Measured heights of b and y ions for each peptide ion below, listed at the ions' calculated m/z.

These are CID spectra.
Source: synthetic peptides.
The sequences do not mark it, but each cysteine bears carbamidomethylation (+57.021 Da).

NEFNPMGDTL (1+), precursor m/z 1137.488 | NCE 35
391.161 -> 2 (b(3))
405.198 -> 3 (y(4))
505.204 -> 5 (b(4))
536.238 -> 2 (y(5))
602.257 -> 8 (b(5))
633.291 -> 84 (y(6))
733.297 -> 10 (b(6))
747.334 -> 19 (y(7))
790.319 -> 7 (b(7))
894.403 -> 11 (y(8))
905.346 -> 19 (b(8))
1006.393 -> 100 (b(9))

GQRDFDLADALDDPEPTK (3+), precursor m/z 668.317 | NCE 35
186.087 -> 1 (b(2))
229.111 -> 2 (b(4)(2+))
248.160 -> 1 (y(2))
286.158 -> 3 (y(5)(2+))
342.188 -> 4 (b(3))
343.671 -> 3 (y(6)(2+))
345.213 -> 12 (y(3))
360.159 -> 1 (b(6)(2+))
401.185 -> 2 (y(7)(2+))
452.220 -> 8 (b(8)(2+))
457.215 -> 4 (b(4))
457.727 -> 4 (y(8)(2+))
474.256 -> 4 (y(4))
493.245 -> 7 (y(9)(2+))
509.733 -> 10 (b(9)(2+))
545.252 -> 33 (b(10)(2+))
550.759 -> 11 (y(10)(2+))
571.309 -> 20 (y(5))
601.794 -> 45 (b(11)(2+))
604.284 -> 12 (b(5))
642.820 -> 14 (y(12)(2+))
659.307 -> 74 (b(12)(2+))
686.336 -> 19 (y(6))
716.821 -> 14 (b(13)(2+))
719.311 -> 7 (b(6))
765.347 -> 6 (b(14)(2+))
773.867 -> 7 (y(14)(2+))
801.362 -> 47 (y(7))
829.868 -> 100 (b(15)(2+))
831.381 -> 20 (y(15)(2+))
832.395 -> 8 (b(7))
903.432 -> 7 (b(8))
909.431 -> 5 (y(16)(2+))
914.447 -> 16 (y(8))
928.919 -> 16 (b(17)(2+))
973.461 -> 7 (y(17)(2+))
985.484 -> 5 (y(9))
1018.459 -> 4 (b(9))
1089.496 -> 5 (b(10))
1100.511 -> 6 (y(10))
1171.548 -> 1 (y(11))
1202.580 -> 1 (b(11))
1284.632 -> 1 (y(12))
1317.607 -> 1 (b(12))
1432.634 -> 1 (b(13))
1546.727 -> 1 (y(14))

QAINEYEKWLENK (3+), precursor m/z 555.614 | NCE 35
200.103 -> 2 (b(2))
252.145 -> 1 (y(4)(2+))
261.156 -> 23 (y(2))
313.187 -> 2 (b(3))
345.184 -> 6 (y(5)(2+))
390.198 -> 21 (y(3))
409.232 -> 13 (y(6)(2+))
427.230 -> 1 (b(4))
473.753 -> 11 (y(7)(2+))
488.740 -> 2 (b(8)(2+))
503.282 -> 21 (y(4))
555.285 -> 3 (y(8)(2+))
581.780 -> 1 (b(9)(2+))
619.806 -> 30 (y(9)(2+))
638.322 -> 1 (b(10)(2+))
676.828 -> 100 (y(10)(2+))
689.362 -> 14 (y(5))
702.843 -> 11 (b(11)(2+))
719.336 -> 1 (b(6))
733.370 -> 33 (y(11)(2+))
759.865 -> 6 (b(12)(2+))
768.888 -> 8 (y(12)(2+))
817.457 -> 2 (y(6))
848.378 -> 1 (b(7))
946.499 -> 1 (y(7))
976.473 -> 1 (b(8))
1109.563 -> 1 (y(8))

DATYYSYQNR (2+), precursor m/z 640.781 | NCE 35
187.071 -> 1 (b(2))
288.119 -> 14 (b(3))
289.162 -> 11 (y(2))
334.162 -> 1 (y(5)(2+))
415.693 -> 2 (y(6)(2+))
417.220 -> 16 (y(3))
451.182 -> 13 (b(4))
497.225 -> 7 (y(7)(2+))
547.749 -> 35 (y(8)(2+))
580.284 -> 26 (y(4))
583.267 -> 1 (y(9)(2+))
614.246 -> 36 (b(5))
667.316 -> 73 (y(5))
701.278 -> 11 (b(6))
830.379 -> 100 (y(6))
864.341 -> 5 (b(7))
992.400 -> 9 (b(8))
993.442 -> 30 (y(7))
1094.490 -> 4 (y(8))
1106.443 -> 3 (b(9))